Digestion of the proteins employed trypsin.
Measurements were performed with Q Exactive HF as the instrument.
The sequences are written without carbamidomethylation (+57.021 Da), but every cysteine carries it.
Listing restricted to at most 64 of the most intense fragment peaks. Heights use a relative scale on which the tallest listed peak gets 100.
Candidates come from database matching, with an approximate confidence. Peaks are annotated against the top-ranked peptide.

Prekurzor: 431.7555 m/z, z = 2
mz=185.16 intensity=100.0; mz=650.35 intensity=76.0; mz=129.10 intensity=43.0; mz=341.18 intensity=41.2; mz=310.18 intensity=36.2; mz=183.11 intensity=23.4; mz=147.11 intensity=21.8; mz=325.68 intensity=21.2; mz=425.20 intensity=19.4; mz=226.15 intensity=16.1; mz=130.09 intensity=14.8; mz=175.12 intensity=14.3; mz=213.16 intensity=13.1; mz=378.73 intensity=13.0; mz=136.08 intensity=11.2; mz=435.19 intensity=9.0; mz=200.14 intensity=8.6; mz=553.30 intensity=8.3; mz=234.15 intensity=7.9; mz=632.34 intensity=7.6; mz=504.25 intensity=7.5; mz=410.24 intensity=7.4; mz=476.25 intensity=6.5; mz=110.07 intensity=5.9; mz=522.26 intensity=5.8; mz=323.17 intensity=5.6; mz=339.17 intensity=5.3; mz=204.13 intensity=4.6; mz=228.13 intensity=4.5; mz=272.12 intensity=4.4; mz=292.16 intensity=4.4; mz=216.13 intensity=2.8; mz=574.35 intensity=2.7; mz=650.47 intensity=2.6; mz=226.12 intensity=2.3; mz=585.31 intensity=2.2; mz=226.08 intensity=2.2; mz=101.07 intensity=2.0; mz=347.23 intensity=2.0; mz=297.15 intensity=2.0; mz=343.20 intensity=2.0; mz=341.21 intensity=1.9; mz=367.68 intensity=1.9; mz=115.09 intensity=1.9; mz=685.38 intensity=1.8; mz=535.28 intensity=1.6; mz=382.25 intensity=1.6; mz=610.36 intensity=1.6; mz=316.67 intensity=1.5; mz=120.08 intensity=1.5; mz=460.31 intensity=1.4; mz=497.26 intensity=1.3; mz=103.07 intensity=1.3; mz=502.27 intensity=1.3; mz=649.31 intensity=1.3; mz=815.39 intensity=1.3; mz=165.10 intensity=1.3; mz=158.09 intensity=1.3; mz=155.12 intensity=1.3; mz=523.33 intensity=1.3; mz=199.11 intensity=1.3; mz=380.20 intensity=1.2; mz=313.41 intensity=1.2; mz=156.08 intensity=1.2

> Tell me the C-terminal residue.
K (lysine).

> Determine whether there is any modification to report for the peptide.
Modifications to report: none.

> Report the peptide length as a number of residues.
A total of 7 residues.

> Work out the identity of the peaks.
147.11 is y1 +K | 310.18 is y2 +Y | 425.20 is y3 +D | 553.30 is y4 +K | 650.35 is y5 +P | 325.68 is y5²⁺ | 213.16 is b2 +VI | 129.10 is y1-H2O | 130.09 is y1-NH3 | 292.16 is y2-H2O | 632.34 is y5-H2O | 316.67 is y5-H2O²⁺ | 185.16 is a2 | 226.15 is int(PK) | 341.18 is int(PKD) | 504.25 is int(PKDY) | 136.08 is imm. Y

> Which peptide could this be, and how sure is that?
VIPKDYK, probability 99%

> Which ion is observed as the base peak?
m/z 185.16 is labelled a2, which refers to the first 2 residues (VI), charge 1+, minus CO.

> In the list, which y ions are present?
y1, y2, y3, y4 and y5.